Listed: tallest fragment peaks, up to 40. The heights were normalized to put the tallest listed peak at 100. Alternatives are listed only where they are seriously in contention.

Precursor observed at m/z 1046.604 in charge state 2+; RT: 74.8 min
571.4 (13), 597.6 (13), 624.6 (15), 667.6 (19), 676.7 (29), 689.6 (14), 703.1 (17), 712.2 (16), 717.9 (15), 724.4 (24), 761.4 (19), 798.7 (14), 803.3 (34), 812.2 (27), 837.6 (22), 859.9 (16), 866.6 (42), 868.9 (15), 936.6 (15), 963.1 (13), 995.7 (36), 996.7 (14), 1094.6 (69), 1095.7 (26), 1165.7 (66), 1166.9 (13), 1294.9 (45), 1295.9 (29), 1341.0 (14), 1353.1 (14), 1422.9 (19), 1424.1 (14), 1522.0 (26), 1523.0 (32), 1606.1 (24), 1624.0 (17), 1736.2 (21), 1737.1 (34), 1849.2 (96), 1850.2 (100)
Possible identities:
1) SAPVLRLEEVAEGAVTILPK, near certain
Elemental formula: C94H162N24O29
Explained intensity: 65%
Bonds covered: 12 of 19
Measured neutral mass: 2091.193 Da
Order not fixed by the main ion series: S1-R6, L7-E8, P19-K20
Annotation:
571.4: y5
624.6: b6
676.7: b13++
712.2: b14++
798.7: y8
812.2: b16++
866.6: b8
995.7: b9
996.7: b9 M+1
1094.6: b10
1095.7: b10 M+1
1165.7: b11
1294.9: b12
1295.9: b12 M+1
1422.9: b14
1424.1: b14 M+1
1522.0: b15
1736.2: b17
1849.2: b18
1850.2: b18 M+1

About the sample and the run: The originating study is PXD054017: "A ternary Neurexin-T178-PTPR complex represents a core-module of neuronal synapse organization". The study's record names Mus musculus and Rattus norvegicus. Protease: trypsin. Peptides were fragmented with CID. Fragment m/z values are accurate only to about 0.5.